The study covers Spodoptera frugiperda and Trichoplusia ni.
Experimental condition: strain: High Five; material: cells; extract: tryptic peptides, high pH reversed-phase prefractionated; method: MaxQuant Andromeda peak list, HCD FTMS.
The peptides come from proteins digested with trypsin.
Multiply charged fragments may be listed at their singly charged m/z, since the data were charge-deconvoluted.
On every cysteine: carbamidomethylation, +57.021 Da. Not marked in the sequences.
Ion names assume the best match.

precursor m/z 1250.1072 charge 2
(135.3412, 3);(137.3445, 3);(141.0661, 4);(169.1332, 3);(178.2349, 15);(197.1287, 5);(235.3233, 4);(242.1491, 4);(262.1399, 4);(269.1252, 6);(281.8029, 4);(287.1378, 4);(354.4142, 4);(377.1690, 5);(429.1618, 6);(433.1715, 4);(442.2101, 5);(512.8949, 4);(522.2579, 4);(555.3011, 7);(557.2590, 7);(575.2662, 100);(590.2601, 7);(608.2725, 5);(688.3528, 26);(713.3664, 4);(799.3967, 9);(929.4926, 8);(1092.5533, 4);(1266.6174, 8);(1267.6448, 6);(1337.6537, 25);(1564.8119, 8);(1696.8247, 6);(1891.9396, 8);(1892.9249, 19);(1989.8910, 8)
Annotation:
- 262.1399: y2 +DK
- 377.1690: y3 +D
- 575.2662: y5 +PT
- 688.3528: y6 +L
- 929.4926: y8 +LQ
- 1092.5533: y9 +Y
- 1266.6174: y11 +SS
- 1337.6537: y12 +A
- 1564.8119: y14 +NI
- 1891.9396: y17 +PVM
- 287.1378: b3 +GTQ
- 608.2725: b6 +YGT
- 557.2590: y5-H2O
- 799.3967: y7-NH3
- 141.0661: b2-H2O
- 269.1252: b3-H2O
- 433.1715: b4-NH3
- 590.2601: b6-H2O
- 169.1332: int(PV-CO)
- 197.1287: int(PV)
- 242.1491: int(LQ)
- 429.1618: int(PTDD)
- 442.2101: int(PVMN)
Sequences that fit: {"GTQYGTPVMNIASSYLQLPTDDK": "near certain, 99%"}
Calculated mass: 2498.1999 Da
Precursor error: -0.0 ppm
Taxon: Trichoplusia ni